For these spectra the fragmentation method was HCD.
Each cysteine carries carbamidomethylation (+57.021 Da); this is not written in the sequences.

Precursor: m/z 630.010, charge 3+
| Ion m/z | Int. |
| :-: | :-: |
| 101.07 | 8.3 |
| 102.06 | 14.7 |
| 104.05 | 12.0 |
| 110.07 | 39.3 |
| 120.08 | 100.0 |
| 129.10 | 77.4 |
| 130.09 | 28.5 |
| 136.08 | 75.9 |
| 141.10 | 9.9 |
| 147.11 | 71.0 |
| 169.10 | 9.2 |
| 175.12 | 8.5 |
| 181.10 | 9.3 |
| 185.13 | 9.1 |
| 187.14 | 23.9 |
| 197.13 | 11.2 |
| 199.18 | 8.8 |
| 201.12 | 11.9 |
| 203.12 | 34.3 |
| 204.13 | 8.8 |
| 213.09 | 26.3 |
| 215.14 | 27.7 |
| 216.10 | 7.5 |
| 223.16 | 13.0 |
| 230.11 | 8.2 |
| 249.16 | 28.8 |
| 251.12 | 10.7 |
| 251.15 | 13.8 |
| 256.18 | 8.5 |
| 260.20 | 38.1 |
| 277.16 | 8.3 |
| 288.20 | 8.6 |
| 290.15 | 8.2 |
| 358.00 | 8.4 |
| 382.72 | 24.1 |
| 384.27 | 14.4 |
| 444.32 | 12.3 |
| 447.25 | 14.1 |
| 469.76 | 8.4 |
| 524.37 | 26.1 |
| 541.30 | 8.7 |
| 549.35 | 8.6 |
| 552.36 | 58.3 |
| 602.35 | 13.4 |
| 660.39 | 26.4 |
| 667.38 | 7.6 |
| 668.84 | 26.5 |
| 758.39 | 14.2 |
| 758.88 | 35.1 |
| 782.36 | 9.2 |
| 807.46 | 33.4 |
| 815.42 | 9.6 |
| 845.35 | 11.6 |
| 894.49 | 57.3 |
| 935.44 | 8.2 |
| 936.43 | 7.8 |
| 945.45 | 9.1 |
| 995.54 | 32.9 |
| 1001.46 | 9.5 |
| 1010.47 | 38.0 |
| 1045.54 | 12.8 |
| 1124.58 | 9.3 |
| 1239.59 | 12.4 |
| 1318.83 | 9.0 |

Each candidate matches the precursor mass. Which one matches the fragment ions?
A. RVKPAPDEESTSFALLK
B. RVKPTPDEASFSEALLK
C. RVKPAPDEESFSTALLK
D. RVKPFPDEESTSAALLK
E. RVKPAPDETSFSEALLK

The answer is RVKPAPDETSFSEALLK, option E. Matched ions (b and y): 13 for A, 10 for B, 13 for C, 7 for D and 16 for E.

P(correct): 99%
Fragment matches: 147.11 = y1 | 260.20 = y2 | 187.14 = y3(2+) | 444.32 = y4 | 660.39 = y6 | 807.46 = y7 | 894.49 = y8 | 995.54 = y9 | 1124.58 = y10 | 668.84 = y12(2+) | 256.18 = b2 | 384.27 = b3 | 552.36 = b5 | 382.72 = b7(2+) | 447.25 = b8(2+) | 758.39 = b14(2+) | 129.10 = y1-H2O | 130.09 = y1-NH3 | 524.37 = a5 | 141.10 = int PA-CO | 169.10 = int PA | 185.13 = int AL | 213.09 = int PD | 102.06 = imm E | 120.08 = imm F